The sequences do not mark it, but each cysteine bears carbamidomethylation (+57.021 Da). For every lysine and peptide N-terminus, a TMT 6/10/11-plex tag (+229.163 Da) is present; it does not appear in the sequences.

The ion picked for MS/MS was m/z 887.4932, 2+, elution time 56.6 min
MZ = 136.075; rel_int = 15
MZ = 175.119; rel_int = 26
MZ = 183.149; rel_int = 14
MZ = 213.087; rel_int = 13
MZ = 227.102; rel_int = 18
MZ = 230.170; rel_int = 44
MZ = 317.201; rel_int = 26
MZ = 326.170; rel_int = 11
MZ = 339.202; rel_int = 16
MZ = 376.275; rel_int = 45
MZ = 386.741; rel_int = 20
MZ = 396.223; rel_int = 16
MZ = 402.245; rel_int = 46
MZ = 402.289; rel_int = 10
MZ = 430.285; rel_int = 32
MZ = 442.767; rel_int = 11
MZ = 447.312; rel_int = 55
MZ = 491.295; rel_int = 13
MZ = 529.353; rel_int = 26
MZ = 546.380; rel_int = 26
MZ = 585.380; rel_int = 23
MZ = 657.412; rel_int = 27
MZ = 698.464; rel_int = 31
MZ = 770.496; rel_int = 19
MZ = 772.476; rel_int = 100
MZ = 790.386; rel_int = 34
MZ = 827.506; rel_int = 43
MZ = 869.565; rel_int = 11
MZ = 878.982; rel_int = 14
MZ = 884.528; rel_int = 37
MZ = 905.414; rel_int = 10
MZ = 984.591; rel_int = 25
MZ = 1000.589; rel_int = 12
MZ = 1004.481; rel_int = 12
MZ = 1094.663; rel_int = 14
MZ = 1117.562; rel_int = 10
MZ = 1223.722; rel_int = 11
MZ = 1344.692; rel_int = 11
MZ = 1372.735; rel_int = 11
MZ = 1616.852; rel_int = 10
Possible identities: {"SIVQLVDMAADQVR": 0.99}
Chemical formula: C73[13C]4H133N20[15N]O24S
Theoretical neutral mass: 1772.9658 Da
Mass error: +3.4 ppm
Explained intensity: 42%
Cleavages seen: 9 of 13
Neutral mass: 1772.972 Da
Order not shown by the fragments: M8-D11, Q12-V13
Ion assignments: 402.25 is y3, 230.17 is cleaved tag, 790.39 is y7, 430.29 is b2, 657.41 is b4, 317.20 is b1, 529.35 is b3, 175.12 is y1, 984.59 is b7, 770.50 is b5, 878.98 is p-NH3 2+, 1004.48 is y9, 1372.74 is b11, 869.57 is b6, 1344.69 is y12, 402.29 is a2, 1117.56 is y10, 905.41 is y8

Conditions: Sample origin: Oceanidesulfovibrio marinus. Recorded for this sample: run type: fraction series; strain: CS1; material: cells. The proteins had been digested by trypsin. Mass spectrometer: Q Exactive Plus. Fragmentation method: HCD.